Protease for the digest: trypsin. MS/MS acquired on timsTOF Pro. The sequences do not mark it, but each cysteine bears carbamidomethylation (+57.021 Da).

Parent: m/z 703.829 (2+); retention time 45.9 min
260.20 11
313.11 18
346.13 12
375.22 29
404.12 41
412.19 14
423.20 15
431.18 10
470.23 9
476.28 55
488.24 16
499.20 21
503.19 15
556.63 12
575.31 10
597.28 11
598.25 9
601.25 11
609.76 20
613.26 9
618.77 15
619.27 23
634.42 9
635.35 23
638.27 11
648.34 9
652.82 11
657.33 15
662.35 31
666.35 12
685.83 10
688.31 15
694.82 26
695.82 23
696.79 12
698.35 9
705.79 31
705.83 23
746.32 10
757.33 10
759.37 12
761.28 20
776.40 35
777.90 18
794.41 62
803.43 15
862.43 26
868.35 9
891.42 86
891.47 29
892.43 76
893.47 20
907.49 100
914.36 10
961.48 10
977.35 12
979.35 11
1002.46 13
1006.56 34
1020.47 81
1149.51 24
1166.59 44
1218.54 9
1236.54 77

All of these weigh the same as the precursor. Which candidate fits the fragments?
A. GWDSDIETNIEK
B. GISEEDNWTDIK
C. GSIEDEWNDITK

GISEEDNWTDIK, candidate B. Count the b and y ions that match: 1 for A, 10 for B and 4 for C.

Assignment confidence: very strong, 99%
Identified fragments: 260.20 (y2); 375.22 (y3); 476.28 (y4); 662.35 (y5); 776.40 (y6); 891.42 (y7); 1020.47 (y8); 1149.51 (y9); 1236.54 (y10); 618.77 (y10 2+); 759.37 (y6-NH3); 1002.46 (y8-H2O); 1218.54 (y10-H2O); 609.76 (y10-H2O 2+); 914.36 (b8-NH3); 694.82 (p-H2O 2+); 346.13 (internal SEE)